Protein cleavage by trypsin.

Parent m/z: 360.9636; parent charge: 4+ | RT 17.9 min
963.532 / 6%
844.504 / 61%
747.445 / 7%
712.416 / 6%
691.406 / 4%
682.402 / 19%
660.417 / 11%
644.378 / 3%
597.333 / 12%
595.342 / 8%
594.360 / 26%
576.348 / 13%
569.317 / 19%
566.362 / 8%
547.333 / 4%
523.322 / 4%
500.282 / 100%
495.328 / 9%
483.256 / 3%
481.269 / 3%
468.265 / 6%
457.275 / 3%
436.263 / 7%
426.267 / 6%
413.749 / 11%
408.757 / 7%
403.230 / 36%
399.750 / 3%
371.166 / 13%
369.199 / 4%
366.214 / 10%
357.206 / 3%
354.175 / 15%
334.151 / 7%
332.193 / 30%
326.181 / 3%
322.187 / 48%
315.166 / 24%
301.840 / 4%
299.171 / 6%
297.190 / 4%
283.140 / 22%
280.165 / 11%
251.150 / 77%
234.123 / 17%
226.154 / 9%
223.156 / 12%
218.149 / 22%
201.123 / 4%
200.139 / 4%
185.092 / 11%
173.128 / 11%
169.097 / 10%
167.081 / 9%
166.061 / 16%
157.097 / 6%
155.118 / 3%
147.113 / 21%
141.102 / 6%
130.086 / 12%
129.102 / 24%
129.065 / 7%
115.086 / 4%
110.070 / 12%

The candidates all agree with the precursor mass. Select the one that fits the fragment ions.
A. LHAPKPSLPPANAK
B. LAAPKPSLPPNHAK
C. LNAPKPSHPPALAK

A, sequence LHAPKPSLPPANAK. The b and y ions that match come to 12 for A, 2 for B and 3 for C.

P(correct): 99%
Fragment ions: y1 +K 147.11, y2 +A 218.15, y3 +N 332.19, y4 +A 403.23, y5 +P 500.28, y6 +P 597.33, y6^2 299.17, b2 +LH 251.15, b3 +A 322.19, b5 +PK 547.33, b7^2 +PS 366.21, b8 +L 844.50, y1-H2O 129.10, y1-NH3 130.09, y2-H2O 200.14, y2-NH3 201.12, y3-NH3 315.17, y5-NH3 483.26, b7-H2O^2 357.21, b8-H2O^2 413.75, a2 223.16, AP-CO internal 141.10, PS-CO internal 157.10, PS-H2O internal 167.08, AP internal 169.10, PS internal 185.09, PK internal 226.15, PAN internal 283.14, APK internal 297.19, PANA internal 354.18, PKPSL internal 523.32, Imm-H 110.07